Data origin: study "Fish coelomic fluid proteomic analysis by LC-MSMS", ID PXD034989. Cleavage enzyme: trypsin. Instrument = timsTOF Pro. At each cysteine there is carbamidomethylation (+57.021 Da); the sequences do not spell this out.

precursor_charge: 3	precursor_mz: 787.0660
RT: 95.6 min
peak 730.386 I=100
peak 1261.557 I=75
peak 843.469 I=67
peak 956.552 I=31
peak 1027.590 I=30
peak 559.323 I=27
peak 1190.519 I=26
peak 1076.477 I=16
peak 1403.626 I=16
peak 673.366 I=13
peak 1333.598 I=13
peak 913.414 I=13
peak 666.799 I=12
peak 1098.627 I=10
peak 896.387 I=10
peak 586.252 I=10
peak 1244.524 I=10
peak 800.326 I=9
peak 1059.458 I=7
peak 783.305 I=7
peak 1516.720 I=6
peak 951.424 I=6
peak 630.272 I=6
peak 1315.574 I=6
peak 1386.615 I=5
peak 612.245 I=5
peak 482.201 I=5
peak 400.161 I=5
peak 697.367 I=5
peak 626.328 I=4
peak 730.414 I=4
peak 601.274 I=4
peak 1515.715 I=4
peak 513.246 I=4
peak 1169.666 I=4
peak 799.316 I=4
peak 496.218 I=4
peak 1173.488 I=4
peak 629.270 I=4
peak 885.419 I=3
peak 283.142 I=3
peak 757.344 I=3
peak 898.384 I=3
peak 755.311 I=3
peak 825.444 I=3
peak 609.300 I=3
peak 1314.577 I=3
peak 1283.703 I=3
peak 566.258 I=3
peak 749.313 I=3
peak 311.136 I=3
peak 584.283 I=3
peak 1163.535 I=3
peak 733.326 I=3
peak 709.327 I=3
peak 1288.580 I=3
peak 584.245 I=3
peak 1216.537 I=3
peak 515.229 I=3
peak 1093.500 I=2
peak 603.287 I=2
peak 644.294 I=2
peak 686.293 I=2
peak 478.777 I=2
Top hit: YFGNFGNLYNAAAILGNPMIAK
Confidence: confident
Not ruled out: nothing close
Molecular formula: C110H163N27O29S | Intensity explained: 81% | Bond coverage: 15 of 21 | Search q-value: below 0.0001 | Protein: Hemoglobin beta embryonic-1.1 (LOC116059737, A0A8C9WZA4) | Location: 42-63 | Observed mass: 2358.176 Da
Fragment ions:
peak 730.386 I=100 y7
peak 1261.557 I=75 b11
peak 843.469 I=67 y8
peak 956.552 I=31 y9
peak 1027.590 I=30 y10
peak 559.323 I=27 y5
peak 1190.519 I=26 b10
peak 1076.477 I=16 b9
peak 1403.626 I=16 b13
peak 673.366 I=13 y6
peak 1333.598 I=13 unassigned
peak 913.414 I=13 b8
peak 666.799 I=12 unassigned
peak 1098.627 I=10 y11
peak 896.387 I=10 b8-NH3
peak 586.252 I=10 unassigned
peak 1244.524 I=10 b11-NH3
peak 800.326 I=9 b7
peak 1059.458 I=7 b9-NH3
peak 783.305 I=7 b7-NH3
peak 1516.720 I=6 b14
peak 951.424 I=6 unassigned
peak 630.272 I=6 unassigned
peak 1315.574 I=6 b12-NH3
peak 1386.615 I=5 b13-NH3
peak 612.245 I=5 b5-NH3
peak 482.201 I=5 b4
peak 400.161 I=5 int. GNPM
peak 697.367 I=5 unassigned
peak 626.328 I=4 unassigned
peak 730.414 I=4 unassigned
peak 601.274 I=4 a5
peak 1515.715 I=4 unassigned
peak 513.246 I=4 unassigned
peak 1169.666 I=4 y12
peak 799.316 I=4 unassigned
peak 496.218 I=4 unassigned
peak 1173.488 I=4 b10-NH3
peak 629.270 I=4 b5
peak 885.419 I=3 a8
peak 283.142 I=3 a2
peak 757.344 I=3 unassigned
peak 898.384 I=3 unassigned
peak 755.311 I=3 unassigned
peak 825.444 I=3 unassigned
peak 609.300 I=3 unassigned
peak 1314.577 I=3 b12-H2O
peak 1283.703 I=3 y13
peak 566.258 I=3 unassigned
peak 749.313 I=3 unassigned
peak 311.136 I=3 b2
peak 584.283 I=3 unassigned
peak 1163.535 I=3 unassigned
peak 733.326 I=3 unassigned
peak 709.327 I=3 unassigned
peak 1288.580 I=3 unassigned
peak 584.245 I=3 unassigned
peak 1216.537 I=3 unassigned
peak 515.229 I=3 unassigned
peak 1093.500 I=2 unassigned
peak 603.287 I=2 unassigned
peak 644.294 I=2 unassigned
peak 686.293 I=2 b6
peak 478.777 I=2 y9^2